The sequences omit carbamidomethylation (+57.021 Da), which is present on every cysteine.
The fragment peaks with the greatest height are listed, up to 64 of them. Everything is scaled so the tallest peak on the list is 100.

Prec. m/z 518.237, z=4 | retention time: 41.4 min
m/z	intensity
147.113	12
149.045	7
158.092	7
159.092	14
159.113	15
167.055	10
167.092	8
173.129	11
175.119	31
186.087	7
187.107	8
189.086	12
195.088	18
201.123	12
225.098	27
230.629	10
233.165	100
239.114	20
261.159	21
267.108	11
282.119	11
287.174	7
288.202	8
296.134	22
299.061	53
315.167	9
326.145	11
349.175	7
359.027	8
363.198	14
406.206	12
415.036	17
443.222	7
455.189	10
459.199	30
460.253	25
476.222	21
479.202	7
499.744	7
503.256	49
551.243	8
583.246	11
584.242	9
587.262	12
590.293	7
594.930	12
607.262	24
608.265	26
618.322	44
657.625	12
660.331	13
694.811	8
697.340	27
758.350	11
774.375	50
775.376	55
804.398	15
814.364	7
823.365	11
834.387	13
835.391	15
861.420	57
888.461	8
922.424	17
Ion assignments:
| m/z | ion |
|---|---|
| 175.119 | y1 +R |
| 363.198 | y3 +ST |
| 460.253 | y4 +P |
| 230.629 | y4(2+) |
| 618.322 | y6 +TG |
| 804.398 | y7 +W |
| 861.420 | y8 +G |
| 499.744 | y9(2+) +H |
| 694.811 | y13(2+) |
| 823.365 | y15(2+) +EQ |
| 594.930 | y16(3+) +H |
| 657.625 | y18(3+) +ST |
| 187.107 | b2 +VS |
| 158.092 | y1-NH3 |
| 443.222 | y4-NH3 |
| 814.364 | y15-H2O(2+) |
| 159.113 | a2 |
| 282.119 | internal SHG |
| 326.145 | internal STH |
| 455.189 | internal STHE |
| 159.092 | immonium W |
Peptide call: VSTHEQSESSHGWTGPSTR, 0.99
PTMs: none; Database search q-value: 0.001; Protein: Filaggrin (FLG, P20930); Protein's organism: Homo sapiens; Peptide ends: one end was not made by the enzyme

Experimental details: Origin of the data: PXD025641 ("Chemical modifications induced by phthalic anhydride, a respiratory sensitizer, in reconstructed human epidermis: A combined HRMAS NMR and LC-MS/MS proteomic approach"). Source species: Homo sapiens. Peptides were generated by digestion with trypsin. The experiment used Q Exactive HF as its mass spectrometer.